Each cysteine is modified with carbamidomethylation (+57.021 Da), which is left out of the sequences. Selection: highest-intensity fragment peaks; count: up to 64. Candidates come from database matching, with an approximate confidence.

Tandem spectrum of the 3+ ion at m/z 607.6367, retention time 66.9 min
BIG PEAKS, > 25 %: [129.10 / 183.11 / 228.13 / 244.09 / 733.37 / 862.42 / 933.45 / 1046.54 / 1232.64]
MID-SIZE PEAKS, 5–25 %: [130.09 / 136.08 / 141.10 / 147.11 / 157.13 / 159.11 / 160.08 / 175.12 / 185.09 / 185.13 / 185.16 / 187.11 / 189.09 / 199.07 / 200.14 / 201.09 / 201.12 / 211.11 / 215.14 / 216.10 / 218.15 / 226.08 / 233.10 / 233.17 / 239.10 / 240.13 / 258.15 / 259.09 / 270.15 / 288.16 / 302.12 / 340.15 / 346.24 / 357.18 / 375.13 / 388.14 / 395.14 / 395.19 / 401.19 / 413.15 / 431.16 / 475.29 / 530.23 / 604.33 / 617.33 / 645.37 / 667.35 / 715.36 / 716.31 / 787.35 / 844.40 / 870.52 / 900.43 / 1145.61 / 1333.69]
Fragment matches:
147.11 → y1
218.15 → y2
346.24 → y3
475.29 → y4
604.33 → y5
733.37 → y6
862.42 → y7
933.45 → y8
1046.54 → y9
1145.61 → y10
1232.64 → y11
1333.69 → y12
667.35 → y12++
228.13 → b2
357.18 → b3
129.10 → y1-H2O
130.09 → y1-NH3
201.12 → y2-NH3
715.36 → y6-H2O
844.40 → y7-H2O
211.11 → b2-NH3
340.15 → b3-NH3
200.14 → a2
157.13 → LA-CO internal
159.11 → SV-CO internal
185.13 → LA internal
187.11 → SV internal
189.09 → TS internal
201.09 → AE internal
216.10 → NE-CO internal
226.08 → NE-H2O internal
233.10 → MT internal
240.13 → EK-H2O internal
244.09 → NE internal
258.15 → EK internal
259.09 → EE internal
270.15 → TSV-H2O internal
288.16 → TSV internal
375.13 → NEM internal
388.14 → EEE internal
Best candidate: INEMTSVLAEEEEKAK - 99%
Mods: none
Monoisotopic mass: 1819.8873 Da
Precursor mass error: +0.5 ppm
Explained intensity: 75%
Cleavages seen: 14 of 15
Protein: Myosin-10 (LOC127356306, A0A8C4I0B1)
Observed mass: 1819.888 Da
Order not fixed by the main ion series: I1-N2

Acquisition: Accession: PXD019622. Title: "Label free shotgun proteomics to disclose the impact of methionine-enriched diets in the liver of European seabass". Organism: Dicentrarchus labrax. Sample conditions: material: liver; time: 85 days of feeding. enzyme=trypsin. Instrument used: Q Exactive.